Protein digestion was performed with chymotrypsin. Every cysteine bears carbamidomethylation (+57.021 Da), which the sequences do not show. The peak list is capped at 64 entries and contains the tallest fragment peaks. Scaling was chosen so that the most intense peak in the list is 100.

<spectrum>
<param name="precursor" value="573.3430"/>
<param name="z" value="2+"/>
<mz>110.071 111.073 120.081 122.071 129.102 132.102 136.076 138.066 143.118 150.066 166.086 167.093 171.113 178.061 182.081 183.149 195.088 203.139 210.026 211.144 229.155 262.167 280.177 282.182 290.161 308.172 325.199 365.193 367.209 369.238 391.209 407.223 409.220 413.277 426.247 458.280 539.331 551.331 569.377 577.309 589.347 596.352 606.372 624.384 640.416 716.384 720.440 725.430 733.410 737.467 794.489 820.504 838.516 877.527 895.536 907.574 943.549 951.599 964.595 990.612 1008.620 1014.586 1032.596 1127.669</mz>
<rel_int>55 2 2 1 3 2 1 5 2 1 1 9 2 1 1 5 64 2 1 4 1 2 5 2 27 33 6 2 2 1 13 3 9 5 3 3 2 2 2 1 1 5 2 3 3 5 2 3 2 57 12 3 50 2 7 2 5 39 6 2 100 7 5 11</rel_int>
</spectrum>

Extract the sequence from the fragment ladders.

Taking the precursor at m/z 573.3430 with its charge of 2+, we get a neutral mass of 1144.671 Da.

We read the y series from the C-terminus, starting from water plus a proton (19.018):
y1 132.102: +113.084 = L/I
y2 203.139: +71.037 = A
y4 413.277: +210.138 = a gap (could be L/I + P, in either order)
y5 569.377: +156.100 = R
y6 640.416: +71.039 = A
y7 737.467: +97.051 = P
y8 838.516: +101.049 = T
y9 951.599: +113.083 = L/I
y10 1008.620: +57.021 = G
The whole peptide (MH+) lies 137.06 above the last y ion, matching H

b ions in order from the N-terminus, measured from a proton (1.007):
b2 195.088: +194.081 = a gap (could be G + H, in either order)
b3 308.172: +113.084 = L/I
b4 409.220: +101.048 = T
b6 577.309: +168.089 = a gap (could be A + P, in either order)
b7 733.410: +156.101 = R
b9 943.549: +210.139 = a gap (could be L/I + P, in either order)
b10 1014.586: +71.037 = A
From the last b ion to the whole peptide (MH+, less water): 113.08 = L/I

From these steps alone: HGLTPAR{210.139}AL. Read L as L or I.

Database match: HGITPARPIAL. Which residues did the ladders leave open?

Gap 210.139 -> PI (210.137)
Its calculated mass is 1144.672 Da, and the precursor gives 1144.671.

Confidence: secure
Marked peaks: 110.07 (imm H); 111.07 (imm H 13C); 132.10 (y1); 143.12 (int GI-CO); 167.09 (a2); 171.11 (int GI); 183.15 (int PI-CO); 195.09 (b2); 203.14 (y2); 211.14 (int PI); 280.18 (a3); 282.18 (int PIA); 290.16 (b3-H2O); 308.17 (b3); 325.20 (int PAR); 367.21 (b7^2+); 369.24 (y7^2+); 391.21 (b4-H2O); 407.22 (b8-NH3^2+); 409.22 (b4); 413.28 (y4); 426.25 (int TPAR); 569.38 (y5); 577.31 (b6); 606.37 (int PARPIA); 640.42 (y6); 716.38 (b7-NH3); 720.44 (y7-NH3); 733.41 (b7); 737.47 (y7); 820.50 (y8-H2O); 838.52 (y8); 943.55 (b9); 951.60 (y9); 990.61 (y10-H2O); 1008.62 (y10); 1014.59 (b10)